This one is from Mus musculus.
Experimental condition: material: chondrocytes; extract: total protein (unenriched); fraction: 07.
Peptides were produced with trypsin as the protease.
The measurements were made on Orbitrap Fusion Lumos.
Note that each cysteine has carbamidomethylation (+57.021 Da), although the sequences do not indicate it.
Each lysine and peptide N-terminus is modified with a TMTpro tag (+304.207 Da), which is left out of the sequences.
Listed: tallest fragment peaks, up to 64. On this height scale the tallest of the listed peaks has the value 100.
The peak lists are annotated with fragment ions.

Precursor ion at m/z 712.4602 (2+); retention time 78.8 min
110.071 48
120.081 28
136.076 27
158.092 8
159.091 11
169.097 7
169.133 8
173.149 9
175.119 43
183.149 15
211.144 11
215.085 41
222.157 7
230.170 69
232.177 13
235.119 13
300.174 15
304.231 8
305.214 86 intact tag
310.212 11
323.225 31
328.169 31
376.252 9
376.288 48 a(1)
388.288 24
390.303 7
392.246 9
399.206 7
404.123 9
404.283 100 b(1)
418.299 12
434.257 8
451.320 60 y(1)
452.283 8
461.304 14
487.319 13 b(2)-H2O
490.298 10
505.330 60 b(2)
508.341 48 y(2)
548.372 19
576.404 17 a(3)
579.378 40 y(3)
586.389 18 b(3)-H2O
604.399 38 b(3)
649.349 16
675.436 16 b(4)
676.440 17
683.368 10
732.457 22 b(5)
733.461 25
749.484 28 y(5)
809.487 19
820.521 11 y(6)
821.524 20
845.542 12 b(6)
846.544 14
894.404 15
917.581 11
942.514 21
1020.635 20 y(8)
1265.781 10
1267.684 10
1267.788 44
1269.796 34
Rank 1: VTVAGLAGK 0.99
Mods: only the fixed ones
Chemical formula: C52[13C]14H116N12[15N]4O17
Monoisotopic mass: 1422.9055 Da
Error: +0.2 ppm
Source protein: Parkinson disease protein 7 homolog (Park7, Q99LX0)
Position in protein: 33-41
Protein's organism: Mus musculus
Stretches of unproven order: none